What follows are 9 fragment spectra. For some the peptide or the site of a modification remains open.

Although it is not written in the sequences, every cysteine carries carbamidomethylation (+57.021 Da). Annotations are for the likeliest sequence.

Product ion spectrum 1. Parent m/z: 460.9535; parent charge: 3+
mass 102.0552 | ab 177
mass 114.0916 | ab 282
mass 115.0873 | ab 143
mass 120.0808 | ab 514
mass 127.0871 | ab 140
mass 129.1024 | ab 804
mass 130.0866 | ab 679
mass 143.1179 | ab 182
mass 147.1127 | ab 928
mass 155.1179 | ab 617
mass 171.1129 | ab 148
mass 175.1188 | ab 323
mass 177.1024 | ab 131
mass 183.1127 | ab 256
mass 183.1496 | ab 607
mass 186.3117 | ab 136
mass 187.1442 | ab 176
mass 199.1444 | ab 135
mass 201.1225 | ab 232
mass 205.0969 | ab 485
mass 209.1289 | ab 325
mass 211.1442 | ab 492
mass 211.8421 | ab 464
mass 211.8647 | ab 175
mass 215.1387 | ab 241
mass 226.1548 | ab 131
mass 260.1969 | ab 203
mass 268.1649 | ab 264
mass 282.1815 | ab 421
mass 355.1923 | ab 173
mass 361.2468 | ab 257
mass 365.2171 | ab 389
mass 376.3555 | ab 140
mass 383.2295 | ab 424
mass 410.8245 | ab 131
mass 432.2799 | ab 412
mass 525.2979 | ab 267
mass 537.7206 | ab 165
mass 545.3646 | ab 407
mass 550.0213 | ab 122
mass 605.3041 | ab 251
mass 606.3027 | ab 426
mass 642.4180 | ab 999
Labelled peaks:
mz,ion
102.0552,imm(E)
129.1024,y1-18
130.0866,y1-17
147.1127,y1
209.1289,b2-17
226.1548,b2
260.1969,y2
282.1815,PLA internal
361.2468,y3
383.2295,TPLA internal
432.2799,y4
525.2979,b5
545.3646,y5
642.4180,y6
Ranking:
1. [Delta:H(2)C(2)]-AKELGLTPLATIK, good, 85%
2. another sequence or form, speculative, 15%
Matched intensity: 45%
Protein match: Acetyl-CoA acetyltransferase (phaA, P14611)
Protein positions: 265-277
Species: Cupriavidus necator
Residues the ladder does not order: A1-K2, E3-G5, L6-T7

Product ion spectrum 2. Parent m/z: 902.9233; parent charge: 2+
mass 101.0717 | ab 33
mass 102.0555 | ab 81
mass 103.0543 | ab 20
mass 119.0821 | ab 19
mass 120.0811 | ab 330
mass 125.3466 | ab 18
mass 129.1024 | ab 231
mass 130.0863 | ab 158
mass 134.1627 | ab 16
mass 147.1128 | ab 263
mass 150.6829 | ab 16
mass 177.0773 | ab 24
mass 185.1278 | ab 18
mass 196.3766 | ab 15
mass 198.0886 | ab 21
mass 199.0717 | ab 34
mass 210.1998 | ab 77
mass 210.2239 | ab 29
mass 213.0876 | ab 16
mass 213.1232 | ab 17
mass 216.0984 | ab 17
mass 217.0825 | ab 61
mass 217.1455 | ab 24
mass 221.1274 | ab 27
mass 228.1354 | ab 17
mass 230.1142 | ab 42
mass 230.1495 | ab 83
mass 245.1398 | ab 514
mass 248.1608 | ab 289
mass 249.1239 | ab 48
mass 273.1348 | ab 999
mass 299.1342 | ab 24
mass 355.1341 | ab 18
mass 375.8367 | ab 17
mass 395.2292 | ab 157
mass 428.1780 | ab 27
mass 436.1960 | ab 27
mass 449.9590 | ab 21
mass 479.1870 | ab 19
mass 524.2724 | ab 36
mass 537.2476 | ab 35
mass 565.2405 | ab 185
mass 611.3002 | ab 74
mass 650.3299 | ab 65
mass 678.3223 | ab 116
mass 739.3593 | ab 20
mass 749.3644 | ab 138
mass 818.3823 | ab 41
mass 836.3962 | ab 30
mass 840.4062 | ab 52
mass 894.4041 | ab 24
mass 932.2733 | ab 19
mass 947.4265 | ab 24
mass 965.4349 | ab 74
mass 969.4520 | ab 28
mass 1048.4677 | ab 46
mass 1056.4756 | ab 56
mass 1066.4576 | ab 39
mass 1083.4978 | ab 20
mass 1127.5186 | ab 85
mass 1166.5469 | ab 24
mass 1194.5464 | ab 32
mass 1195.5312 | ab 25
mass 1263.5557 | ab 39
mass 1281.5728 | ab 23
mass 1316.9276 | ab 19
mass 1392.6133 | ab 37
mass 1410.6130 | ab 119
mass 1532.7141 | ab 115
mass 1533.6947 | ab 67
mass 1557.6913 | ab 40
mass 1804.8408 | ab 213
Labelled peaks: nothing assigned
Ranking: not identified

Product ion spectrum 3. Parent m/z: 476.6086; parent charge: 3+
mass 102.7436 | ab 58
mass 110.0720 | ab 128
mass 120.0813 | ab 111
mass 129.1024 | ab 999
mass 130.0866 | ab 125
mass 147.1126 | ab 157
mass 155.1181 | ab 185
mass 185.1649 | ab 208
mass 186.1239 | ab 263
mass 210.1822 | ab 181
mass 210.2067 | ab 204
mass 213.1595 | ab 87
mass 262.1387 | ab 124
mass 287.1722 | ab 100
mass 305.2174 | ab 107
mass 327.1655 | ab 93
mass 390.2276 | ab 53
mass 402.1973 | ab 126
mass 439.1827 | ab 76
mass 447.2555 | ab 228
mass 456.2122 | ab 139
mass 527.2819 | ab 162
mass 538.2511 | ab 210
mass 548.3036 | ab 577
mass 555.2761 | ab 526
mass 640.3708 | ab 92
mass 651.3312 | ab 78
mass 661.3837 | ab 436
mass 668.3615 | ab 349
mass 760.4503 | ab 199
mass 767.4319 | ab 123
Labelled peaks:
mz,ion
129.1024,y1-18
130.0866,y1-17
147.1126,y1
155.1181,b1
185.1649,VI-28 internal
186.1239,GK internal
213.1595,VI internal
262.1387,y2
287.1722,TGK internal
327.1655,b3
390.2276,y3
402.1973,TGKD internal
439.1827,b4-17
447.2555,y4
456.2122,b4
527.2819,a5
538.2511,b5-17
548.3036,y5
555.2761,b5
651.3312,b6-17
661.3837,y6
668.3615,b6
760.4503,y7
767.4319,b7
Ranking:
1. [Delta:H(2)C(2)]-KGDEVIVLTGKDK, good, 90%
Matched intensity: 86%
Protein match: Large ribosomal subunit protein uL24 (rplX, Q0K630)
Protein positions: 6-18
Species: Cupriavidus necator
Residues the ladder does not order: G2-D3

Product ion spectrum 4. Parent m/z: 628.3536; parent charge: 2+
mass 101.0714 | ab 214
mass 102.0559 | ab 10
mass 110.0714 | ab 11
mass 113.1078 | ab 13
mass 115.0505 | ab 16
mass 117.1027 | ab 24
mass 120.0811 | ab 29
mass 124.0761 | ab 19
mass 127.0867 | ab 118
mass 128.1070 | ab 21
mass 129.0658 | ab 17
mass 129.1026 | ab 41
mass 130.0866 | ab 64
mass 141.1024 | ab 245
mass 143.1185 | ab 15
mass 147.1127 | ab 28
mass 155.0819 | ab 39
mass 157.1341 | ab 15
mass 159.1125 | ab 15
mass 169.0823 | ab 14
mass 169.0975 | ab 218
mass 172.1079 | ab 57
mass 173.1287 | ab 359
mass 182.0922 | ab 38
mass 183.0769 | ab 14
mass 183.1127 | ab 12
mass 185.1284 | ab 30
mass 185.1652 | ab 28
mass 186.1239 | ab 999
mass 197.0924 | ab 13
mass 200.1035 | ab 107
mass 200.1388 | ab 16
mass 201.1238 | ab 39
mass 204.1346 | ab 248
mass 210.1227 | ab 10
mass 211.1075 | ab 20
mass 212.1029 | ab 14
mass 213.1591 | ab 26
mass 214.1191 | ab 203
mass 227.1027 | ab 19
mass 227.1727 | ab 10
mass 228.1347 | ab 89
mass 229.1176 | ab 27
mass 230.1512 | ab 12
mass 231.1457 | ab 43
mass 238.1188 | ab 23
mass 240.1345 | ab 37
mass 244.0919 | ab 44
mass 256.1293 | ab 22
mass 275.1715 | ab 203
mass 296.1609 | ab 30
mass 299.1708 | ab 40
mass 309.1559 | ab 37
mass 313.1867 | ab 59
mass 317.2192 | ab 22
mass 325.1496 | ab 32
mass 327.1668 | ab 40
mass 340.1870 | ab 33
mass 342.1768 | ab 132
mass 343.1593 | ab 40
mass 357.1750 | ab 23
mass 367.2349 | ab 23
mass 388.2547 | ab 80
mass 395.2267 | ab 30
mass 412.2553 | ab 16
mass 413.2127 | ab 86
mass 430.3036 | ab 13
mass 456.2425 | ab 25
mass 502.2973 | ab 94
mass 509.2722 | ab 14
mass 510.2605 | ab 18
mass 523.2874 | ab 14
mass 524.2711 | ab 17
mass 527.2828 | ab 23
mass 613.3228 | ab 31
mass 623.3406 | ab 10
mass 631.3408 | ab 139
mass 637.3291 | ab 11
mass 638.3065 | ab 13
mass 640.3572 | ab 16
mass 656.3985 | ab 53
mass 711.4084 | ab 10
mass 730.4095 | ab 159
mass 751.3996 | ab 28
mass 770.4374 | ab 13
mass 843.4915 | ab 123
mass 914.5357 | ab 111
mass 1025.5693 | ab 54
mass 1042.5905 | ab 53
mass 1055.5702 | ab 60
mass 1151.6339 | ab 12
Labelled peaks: nothing assigned
Ranking: unidentified

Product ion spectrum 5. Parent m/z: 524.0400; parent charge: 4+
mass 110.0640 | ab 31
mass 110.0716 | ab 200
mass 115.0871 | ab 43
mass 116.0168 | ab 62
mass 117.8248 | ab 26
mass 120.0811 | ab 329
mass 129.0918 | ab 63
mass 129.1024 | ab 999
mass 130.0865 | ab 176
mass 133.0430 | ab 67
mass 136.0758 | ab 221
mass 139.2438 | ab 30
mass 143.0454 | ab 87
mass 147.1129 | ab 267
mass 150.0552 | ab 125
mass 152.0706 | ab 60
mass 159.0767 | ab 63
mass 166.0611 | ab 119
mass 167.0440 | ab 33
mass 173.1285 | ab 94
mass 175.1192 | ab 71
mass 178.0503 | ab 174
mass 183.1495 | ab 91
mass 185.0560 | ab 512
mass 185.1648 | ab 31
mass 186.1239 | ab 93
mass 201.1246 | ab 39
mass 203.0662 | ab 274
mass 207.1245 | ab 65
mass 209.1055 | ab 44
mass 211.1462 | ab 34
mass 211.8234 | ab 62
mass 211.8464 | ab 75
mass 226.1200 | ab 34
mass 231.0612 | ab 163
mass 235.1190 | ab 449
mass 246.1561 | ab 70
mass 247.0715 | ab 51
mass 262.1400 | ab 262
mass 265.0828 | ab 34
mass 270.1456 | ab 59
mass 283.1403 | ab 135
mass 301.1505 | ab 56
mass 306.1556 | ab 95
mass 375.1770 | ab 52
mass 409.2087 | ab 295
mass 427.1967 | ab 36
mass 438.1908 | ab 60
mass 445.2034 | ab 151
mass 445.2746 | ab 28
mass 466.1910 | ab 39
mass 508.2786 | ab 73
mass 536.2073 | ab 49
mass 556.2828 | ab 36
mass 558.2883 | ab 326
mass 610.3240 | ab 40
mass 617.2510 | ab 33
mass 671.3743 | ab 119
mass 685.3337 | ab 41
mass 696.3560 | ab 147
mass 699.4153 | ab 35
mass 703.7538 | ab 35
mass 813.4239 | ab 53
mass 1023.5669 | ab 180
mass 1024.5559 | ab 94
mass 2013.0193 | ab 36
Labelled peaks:
mz,ion
120.0811,imm(F)
136.0758,imm(Y)
175.1192,y1
246.1561,y2
301.1505,KGD internal
427.1967,b5-18
445.2034,b5
556.2828,y4
558.2883,b6
671.3743,b7
685.3337,y5
813.4239,y6
1023.5669,y8
Ranking:
1. SGKGDIIVN[Deamidated]GKPIKEYFAR, good, 90%
Elemental formula: C95H153N25O28
Matched intensity: 21%
Protein match: Small ribosomal subunit protein uS9 (rpsI, Q0KED8)
Protein positions: 23-41
Species: Cupriavidus necator
Residues the ladder does not order: S1-D5, V8-K11, P12-I13, Y16-F17

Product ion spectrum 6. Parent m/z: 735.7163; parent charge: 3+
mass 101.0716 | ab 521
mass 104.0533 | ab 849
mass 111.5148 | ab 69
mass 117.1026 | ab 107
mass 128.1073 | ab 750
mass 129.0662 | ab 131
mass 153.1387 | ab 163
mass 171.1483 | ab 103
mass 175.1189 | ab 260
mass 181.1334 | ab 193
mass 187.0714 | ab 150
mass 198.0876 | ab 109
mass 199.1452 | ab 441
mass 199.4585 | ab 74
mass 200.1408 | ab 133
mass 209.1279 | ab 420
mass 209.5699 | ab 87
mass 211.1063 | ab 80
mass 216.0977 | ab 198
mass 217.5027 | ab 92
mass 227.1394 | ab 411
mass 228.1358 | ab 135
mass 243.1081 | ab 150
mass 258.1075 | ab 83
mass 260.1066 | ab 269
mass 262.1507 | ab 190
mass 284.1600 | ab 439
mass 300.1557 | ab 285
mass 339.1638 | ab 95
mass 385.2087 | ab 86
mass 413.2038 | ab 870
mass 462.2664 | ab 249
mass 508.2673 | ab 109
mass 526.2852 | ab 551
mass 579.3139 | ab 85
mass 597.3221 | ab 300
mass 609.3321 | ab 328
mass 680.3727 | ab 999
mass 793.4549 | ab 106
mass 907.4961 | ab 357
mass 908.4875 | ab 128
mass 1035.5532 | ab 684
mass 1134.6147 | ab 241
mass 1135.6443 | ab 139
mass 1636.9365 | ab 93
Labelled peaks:
mz,ion
101.0716,imm(Q)
104.0533,imm(M)
128.1073,a1
129.0662,AG internal
175.1189,y1
187.0714,GE internal
198.0876,SQ-18 internal
199.1452,a2
200.1408,QV-28 internal
209.1279,b2-18
216.0977,SQ internal
227.1394,b2
228.1358,QV internal
243.1081,QN internal
258.1075,AGE internal
260.1066,QM internal
262.1507,y2
284.1600,b3
300.1557,GEL internal
385.2087,a4
413.2038,b4
462.2664,y4
526.2852,b5
579.3139,b6-18
597.3221,b6
609.3321,y5
680.3727,y6
793.4549,y7
907.4961,y8
1035.5532,y9
1134.6147,y10
Ranking:
1. [Acetyl]-LAGELASQMQVQNIAFSLSR, good, 90%
Elemental formula: C95H157N27O31S
Matched intensity: 88%
Protein match: DUF541 domain-containing protein (H16_A2977, Q0K7G8)
Protein positions: 124-143
Species: Cupriavidus necator
Residues the ladder does not order: L1-A2, S7-Q10, S17-L18

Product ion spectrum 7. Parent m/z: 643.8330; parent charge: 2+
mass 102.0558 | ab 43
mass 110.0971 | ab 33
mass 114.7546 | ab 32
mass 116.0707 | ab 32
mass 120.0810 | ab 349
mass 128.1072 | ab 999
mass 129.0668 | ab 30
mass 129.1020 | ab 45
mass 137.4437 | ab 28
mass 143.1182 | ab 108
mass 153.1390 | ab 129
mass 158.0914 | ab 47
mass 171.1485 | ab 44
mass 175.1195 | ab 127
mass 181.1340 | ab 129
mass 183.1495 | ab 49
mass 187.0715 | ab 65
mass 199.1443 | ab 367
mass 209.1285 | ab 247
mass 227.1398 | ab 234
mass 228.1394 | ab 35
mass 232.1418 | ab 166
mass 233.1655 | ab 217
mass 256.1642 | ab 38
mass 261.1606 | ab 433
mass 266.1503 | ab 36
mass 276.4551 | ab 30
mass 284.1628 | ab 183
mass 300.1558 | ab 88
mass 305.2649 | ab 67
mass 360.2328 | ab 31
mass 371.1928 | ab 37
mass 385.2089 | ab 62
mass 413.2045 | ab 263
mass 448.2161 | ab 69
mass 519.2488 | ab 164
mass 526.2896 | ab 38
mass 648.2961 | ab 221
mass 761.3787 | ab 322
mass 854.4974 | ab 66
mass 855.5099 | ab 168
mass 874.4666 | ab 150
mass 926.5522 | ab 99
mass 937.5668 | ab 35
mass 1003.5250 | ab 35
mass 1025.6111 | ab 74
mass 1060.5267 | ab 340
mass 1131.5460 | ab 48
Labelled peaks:
mz,ion
102.0558,imm(E)
128.1072,a1
129.0668,AG internal
158.0914,y1-17
175.1195,y1
187.0715,GE internal
199.1443,a2
209.1285,b2-18
227.1398,b2
232.1418,y2
256.1642,a3
266.1503,b3-18
284.1628,b3
300.1558,GEL internal
371.1928,AGEL internal
385.2089,a4
413.2045,b4
448.2161,y4
519.2488,y5
526.2896,b5
648.2961,y6
761.3787,y7
874.4666,y8
1060.5267,y10
Ranking:
1. [Acetyl]-LAGELLEASEGR, good, 85%
2. another sequence or form, speculative, 15%
Elemental formula: C54H91N15O21
Matched intensity: 65%
Protein match: Small ribosomal subunit protein uS7 (rpsG, Q0K610)
Protein positions: 120-131
Species: Cupriavidus necator
Residues the ladder does not order: L1-A2, S9-E10

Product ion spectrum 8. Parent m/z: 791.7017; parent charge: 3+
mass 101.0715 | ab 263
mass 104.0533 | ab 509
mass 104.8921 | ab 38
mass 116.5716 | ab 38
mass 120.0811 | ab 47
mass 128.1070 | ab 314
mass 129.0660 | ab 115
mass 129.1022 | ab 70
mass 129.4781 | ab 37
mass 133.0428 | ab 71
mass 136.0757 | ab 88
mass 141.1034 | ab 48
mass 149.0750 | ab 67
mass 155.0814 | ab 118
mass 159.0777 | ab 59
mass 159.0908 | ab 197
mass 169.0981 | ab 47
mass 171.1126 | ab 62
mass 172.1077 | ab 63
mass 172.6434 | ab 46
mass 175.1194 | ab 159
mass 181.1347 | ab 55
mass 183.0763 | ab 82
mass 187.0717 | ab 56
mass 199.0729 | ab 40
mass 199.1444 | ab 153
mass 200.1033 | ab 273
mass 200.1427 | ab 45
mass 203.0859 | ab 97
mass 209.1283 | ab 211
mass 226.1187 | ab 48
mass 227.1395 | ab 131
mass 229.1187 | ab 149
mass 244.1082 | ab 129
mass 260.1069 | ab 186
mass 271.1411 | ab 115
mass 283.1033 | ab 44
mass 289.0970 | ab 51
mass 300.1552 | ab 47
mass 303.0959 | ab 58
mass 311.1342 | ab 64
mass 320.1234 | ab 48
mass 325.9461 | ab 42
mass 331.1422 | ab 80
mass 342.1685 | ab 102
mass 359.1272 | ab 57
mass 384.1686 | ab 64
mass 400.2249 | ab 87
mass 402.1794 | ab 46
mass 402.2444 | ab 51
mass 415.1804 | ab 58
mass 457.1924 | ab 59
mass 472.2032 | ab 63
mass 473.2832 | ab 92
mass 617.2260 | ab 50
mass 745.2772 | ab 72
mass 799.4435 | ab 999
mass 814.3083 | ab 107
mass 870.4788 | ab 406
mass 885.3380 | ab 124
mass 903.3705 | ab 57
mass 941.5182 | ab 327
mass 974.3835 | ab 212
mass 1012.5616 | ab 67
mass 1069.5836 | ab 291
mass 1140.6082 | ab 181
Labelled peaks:
mz,ion
101.0715,imm(Q)
104.0533,imm(M)
128.1070,a1
129.0660,AG internal
133.0428,imm(C(cam))
141.1034,AP-28 internal
159.0777,SA internal
169.0981,AP internal
171.1126,GL internal
172.1077,QA-28 internal
175.1194,y1
187.0717,AD internal
199.1444,a2
200.1033,QA internal
203.0859,AM internal
209.1283,b2-18
227.1395,b2
260.1069,MQ internal
271.1411,AGAA internal
289.0970,CQ internal
331.1422,AMQ internal
342.1685,b3
400.2249,y8^2
402.1794,AAMQ internal
402.2444,y4
457.1924,b4
473.2832,y5
617.2260,b5
745.2772,b6
799.4435,y8
814.3083,b7-18
870.4788,y9
885.3380,b8-18
941.5182,y10
974.3835,b9
1012.5616,y11
1069.5836,y12
1140.6082,y13
Ranking:
1. [Acetyl]-LADDCQSAAMQAGAAAPTQAGGLR, good, 85%
2. another sequence or form, speculative, 15%
Elemental formula: C95H157N31O36S2
Matched intensity: 77%
Protein match: Hypothetical membrane associated protein (H16_A2637, Q0K8F2)
Protein positions: 132-155
Species: Cupriavidus necator
Residues the ladder does not order: L1-A2, S7-A9, M10-Q11, P17-Q19, G21-L23

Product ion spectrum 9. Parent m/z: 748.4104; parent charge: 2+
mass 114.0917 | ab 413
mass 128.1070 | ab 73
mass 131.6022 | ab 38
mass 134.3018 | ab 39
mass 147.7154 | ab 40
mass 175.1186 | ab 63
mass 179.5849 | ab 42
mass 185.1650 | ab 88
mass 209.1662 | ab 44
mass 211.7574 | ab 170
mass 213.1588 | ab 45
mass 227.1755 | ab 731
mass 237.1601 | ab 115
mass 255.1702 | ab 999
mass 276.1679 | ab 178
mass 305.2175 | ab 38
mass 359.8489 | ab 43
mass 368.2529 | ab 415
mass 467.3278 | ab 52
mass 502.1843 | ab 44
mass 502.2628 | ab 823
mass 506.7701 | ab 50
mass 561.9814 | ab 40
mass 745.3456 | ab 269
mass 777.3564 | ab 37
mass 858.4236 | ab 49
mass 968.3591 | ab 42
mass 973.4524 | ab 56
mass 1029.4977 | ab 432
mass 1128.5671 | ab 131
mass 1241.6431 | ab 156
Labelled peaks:
mz,ion
114.0917,a1
175.1186,y1
185.1650,LV-28 internal
213.1588,LV internal
227.1755,a2
237.1601,b2-18
255.1702,b2
276.1679,y2
368.2529,b3
467.3278,b4
502.2628,y4
745.3456,y7
858.4236,y8
1029.4977,y10
1128.5671,y11
1241.6431,y12
Ranking:
1. [Acetyl]-VILVGNLGADPETR, good, 85%
2. another sequence or form, speculative, 15%
Elemental formula: C65H110N18O22
Matched intensity: 86%
Residues the ladder does not order: V1-I2, G5-N6, G8-D10, P11-E12

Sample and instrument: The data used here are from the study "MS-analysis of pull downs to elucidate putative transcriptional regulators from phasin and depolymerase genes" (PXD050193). Sample source (organism): Cupriavidus necator H16. Proteins were digested with trypsin. Data were collected on Q Exactive HF. Fragment peaks have been charge-reduced to 1+ wherever their charge could be determined.